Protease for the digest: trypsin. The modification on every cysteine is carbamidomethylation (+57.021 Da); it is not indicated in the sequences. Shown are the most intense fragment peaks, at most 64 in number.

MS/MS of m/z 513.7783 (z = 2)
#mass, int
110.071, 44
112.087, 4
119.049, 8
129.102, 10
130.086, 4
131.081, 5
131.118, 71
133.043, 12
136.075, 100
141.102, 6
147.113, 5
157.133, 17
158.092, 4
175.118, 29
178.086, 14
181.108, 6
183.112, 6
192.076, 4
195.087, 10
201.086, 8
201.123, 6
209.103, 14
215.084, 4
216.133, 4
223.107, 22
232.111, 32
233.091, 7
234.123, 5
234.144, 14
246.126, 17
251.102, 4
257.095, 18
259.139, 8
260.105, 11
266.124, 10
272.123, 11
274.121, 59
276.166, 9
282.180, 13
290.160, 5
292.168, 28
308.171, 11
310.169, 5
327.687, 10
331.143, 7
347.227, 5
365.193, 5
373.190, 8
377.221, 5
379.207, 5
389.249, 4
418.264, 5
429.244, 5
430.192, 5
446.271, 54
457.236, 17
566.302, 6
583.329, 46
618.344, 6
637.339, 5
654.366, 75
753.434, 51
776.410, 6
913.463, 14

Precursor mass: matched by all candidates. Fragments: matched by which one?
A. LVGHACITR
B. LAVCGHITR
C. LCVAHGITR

C, that is, LCVAHGITR. b and y ion matches: 5 for A, 7 for B and 14 for C.

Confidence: 0.99
Ion assignments: 110.071 -> H immonium; 112.087 -> R-NH3 immonium; 133.043 -> C(cam) immonium; 158.092 -> y1-NH3; 175.118 -> y1; 181.108 -> internal AH-CO; 195.087 -> internal HG; 209.103 -> internal AH; 232.111 -> internal CV-CO; 246.126 -> a2; 259.139 -> y2-NH3; 260.105 -> internal CV; 266.124 -> internal AHG; 274.121 -> b2; 276.166 -> y2; 292.168 -> y5++; 308.171 -> internal VAH; 327.687 -> y6++; 331.143 -> internal CVA; 365.193 -> internal VAHG; 373.190 -> b3; 377.221 -> y7++; 379.207 -> internal AHGI; 389.249 -> y3; 429.244 -> y4-NH3; 446.271 -> y4; 457.236 -> y8++; 566.302 -> y5-NH3; 583.329 -> y5; 637.339 -> y6-NH3; 654.366 -> y6; 753.434 -> y7; 913.463 -> y8